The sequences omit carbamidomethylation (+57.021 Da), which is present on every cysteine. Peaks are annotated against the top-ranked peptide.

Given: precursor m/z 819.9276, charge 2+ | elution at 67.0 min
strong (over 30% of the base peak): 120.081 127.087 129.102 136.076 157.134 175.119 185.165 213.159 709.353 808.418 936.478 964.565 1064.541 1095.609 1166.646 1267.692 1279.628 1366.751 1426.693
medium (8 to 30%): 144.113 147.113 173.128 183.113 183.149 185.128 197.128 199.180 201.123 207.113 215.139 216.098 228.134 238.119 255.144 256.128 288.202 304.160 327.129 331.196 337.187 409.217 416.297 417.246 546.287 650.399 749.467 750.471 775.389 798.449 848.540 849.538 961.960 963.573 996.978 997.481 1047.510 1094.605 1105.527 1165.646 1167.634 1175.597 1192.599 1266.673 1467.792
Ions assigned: 175.12 (y1 +R); 304.16 (y2 +E); 417.25 (y3 +L); 546.29 (y4 +E); 709.35 (y5 +Y); 808.42 (y6 +V); 936.48 (y7 +Q); 1064.54 (y8 +Q); 1192.60 (y9 +Q); 1279.63 (y10 +S); 1426.69 (y11 +F); 213.16 (b2 +VL); 1047.51 (y8-NH3); 185.17 (a2); 216.10 (int(SQ)); 228.13 (int(QV)); 120.08 (immonium F); 136.08 (immonium Y)
Ranked matches: {"VLFSQQQVYELER": "99%"}
Mods: none
Calculated monoisotopic mass: 1637.8413 Da
Intensity explained: 42%
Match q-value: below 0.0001
Protein: Homeobox domain-containing protein (DPMN_163819, A0A9D4EWJ1)
Location: 244-256
Species: Dreissena polymorpha

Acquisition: Sample species: Dreissena polymorpha. The digest was prepared with trypsin. Acquisition was done on Q Exactive.